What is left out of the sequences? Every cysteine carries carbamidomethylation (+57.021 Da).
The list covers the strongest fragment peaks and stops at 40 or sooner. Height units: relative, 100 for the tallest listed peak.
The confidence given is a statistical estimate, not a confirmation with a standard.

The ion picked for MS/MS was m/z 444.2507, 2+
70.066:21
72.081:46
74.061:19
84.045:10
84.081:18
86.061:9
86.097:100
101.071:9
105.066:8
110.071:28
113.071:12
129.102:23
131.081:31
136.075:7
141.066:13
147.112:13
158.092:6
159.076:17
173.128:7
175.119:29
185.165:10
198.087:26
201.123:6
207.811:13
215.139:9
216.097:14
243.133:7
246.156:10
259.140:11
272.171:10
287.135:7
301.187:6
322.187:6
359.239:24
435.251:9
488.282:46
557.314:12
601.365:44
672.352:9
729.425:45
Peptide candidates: {"GTGALELAR": "very strong"}
PTMs: none | Formula: C37H66N12O13 | Mass error: -0.4 ppm | Backbone bonds with an ion: 7 of 8 | Source protein: Oxidoreductase domain-containing protein (RAM_29970, A0A9R0UAY9) | Position in protein: 300-308 | Order taken from the database: G1-T2
Fragment ions:
m/z 74.06: immonium T
m/z 84.05: immonium E-18
m/z 86.10: immonium L/I
m/z 131.08: a2
m/z 141.07: b2-18
m/z 158.09: y1-17
m/z 159.08: b2
m/z 175.12: y1
m/z 198.09: b3-18
m/z 215.14: internal LE-28
m/z 216.10: b3
m/z 243.13: internal LE
m/z 246.16: y2
m/z 259.14: a4
m/z 287.14: b4
m/z 301.19: y5^2
m/z 359.24: y3
m/z 488.28: y4
m/z 601.37: y5
m/z 729.43: y7

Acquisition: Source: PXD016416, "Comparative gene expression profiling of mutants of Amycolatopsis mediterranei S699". Species sampled: Amycolatopsis mediterranei S699. Proteome profiling compares wild type Amycolatopsis mediterranei S699 with the mutant DCO#34, which produces 24-desmethylrifamycin B, at 42 h and 96 h of growth to study how rifamycin and its analog are made. A strain that does not produce the analog serves as negative control. Experimental condition: material: cells. For digestion, trypsin was used. Note that the instrument was Q Exactive.